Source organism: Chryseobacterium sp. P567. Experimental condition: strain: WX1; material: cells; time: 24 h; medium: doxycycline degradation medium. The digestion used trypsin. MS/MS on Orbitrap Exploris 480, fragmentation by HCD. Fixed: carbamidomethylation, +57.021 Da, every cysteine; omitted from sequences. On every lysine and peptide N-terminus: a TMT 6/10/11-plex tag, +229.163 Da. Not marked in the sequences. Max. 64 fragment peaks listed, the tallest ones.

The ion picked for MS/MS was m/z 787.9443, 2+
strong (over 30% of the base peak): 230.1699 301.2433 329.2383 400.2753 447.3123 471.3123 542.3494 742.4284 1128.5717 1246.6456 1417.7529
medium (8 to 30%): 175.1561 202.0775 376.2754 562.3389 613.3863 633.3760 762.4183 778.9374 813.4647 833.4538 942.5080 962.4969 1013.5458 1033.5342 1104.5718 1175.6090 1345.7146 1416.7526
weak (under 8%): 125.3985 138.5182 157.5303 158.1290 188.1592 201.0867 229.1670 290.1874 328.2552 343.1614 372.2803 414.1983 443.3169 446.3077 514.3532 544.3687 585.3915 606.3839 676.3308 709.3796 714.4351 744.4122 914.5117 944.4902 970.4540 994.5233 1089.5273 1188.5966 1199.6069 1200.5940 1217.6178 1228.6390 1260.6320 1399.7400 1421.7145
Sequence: VAAAAQ(deam)AEADAK
Assignment confidence: secure
Modified residues: deamidation on Q6
Mass error: +1.5 ppm
Protein: Small ribosomal subunit protein bS16 (rpsP, A0A1Z3W3Z2)
Position in protein: 144-155
Order not fixed by the main ion series: none
Peak assignments:
* 376.2754 = y1
* 447.3123 = y2
* 562.3389 = y3
* 633.3760 = y4
* 762.4183 = y5
* 833.4538 = y6
* 962.4969 = y7
* 1033.5342 = y8
* 1104.5718 = y9
* 1175.6090 = y10
* 1246.6456 = y11
* 329.2383 = b1
* 400.2753 = b2
* 471.3123 = b3
* 542.3494 = b4
* 613.3863 = b5
* 742.4284 = b6
* 813.4647 = b7
* 942.5080 = b8
* 1013.5458 = b9
* 1128.5717 = b10
* 1199.6069 = b11
* 744.4122 = y5-H2O
* 944.4902 = y7-H2O
* 1228.6390 = y11-H2O
* 301.2433 = a1
* 372.2803 = a2
* 443.3169 = a3
* 514.3532 = a4
* 585.3915 = a5
* 714.4351 = a6
* 914.5117 = a8
* 778.9374 = parent-H2O 2+
* 201.0867 = internal-AQ(deam)
* 343.1614 = internal-AAAQ(deam)
* 230.1699 = whole tag